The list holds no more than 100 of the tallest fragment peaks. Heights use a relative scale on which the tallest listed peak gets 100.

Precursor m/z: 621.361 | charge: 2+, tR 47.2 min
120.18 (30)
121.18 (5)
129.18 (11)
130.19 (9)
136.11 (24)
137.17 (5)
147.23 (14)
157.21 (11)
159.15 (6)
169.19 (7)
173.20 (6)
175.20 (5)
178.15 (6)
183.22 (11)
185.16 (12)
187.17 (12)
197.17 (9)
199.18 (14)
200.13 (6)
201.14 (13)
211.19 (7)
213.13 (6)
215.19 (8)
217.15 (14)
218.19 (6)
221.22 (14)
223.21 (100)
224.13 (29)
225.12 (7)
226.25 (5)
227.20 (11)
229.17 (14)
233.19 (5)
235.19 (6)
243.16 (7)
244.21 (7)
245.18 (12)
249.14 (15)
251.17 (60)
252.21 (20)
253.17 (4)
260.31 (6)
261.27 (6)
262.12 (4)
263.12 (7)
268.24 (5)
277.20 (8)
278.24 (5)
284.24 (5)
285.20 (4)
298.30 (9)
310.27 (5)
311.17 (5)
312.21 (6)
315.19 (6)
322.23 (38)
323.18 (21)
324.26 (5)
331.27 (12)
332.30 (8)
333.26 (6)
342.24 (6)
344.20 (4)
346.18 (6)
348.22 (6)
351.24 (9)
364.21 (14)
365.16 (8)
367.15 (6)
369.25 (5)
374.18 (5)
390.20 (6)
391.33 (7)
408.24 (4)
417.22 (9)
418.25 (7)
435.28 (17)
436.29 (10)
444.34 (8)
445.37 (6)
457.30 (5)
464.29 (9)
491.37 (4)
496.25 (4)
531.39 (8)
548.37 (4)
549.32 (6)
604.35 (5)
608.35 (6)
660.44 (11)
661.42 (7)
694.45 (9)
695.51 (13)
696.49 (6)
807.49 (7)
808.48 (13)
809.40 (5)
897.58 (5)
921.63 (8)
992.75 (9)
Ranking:
1. SYALISYLAIK - 98%
Modifications: none; Theoretical neutral mass: 1240.7067 Da; Intensity explained: 31%; Bonds covered: 8 of 10; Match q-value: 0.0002; Organism: Apis mellifera; Measured neutral mass: 1240.707 Da; Residues the ladder does not order: S1-Y2, S6-Y7
Assigned peaks: y1-H2O at 129.18; imm Y at 136.11; y1 at 147.23; a2 at 223.21; b2-H2O at 233.19; b2 at 251.17; y2 at 260.31; b3 at 322.23; y3 at 331.27; b4-H2O at 417.22; b4 at 435.28; y4 at 444.34; b5 at 548.37; y6 at 694.45; y7 at 807.49

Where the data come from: This one is from Apis mellifera. enzyme=trypsin. Mass spectrometer: Orbitrap Exploris 240. Fragmentation method: HCD. Fragment tolerance: 0.5 m/z.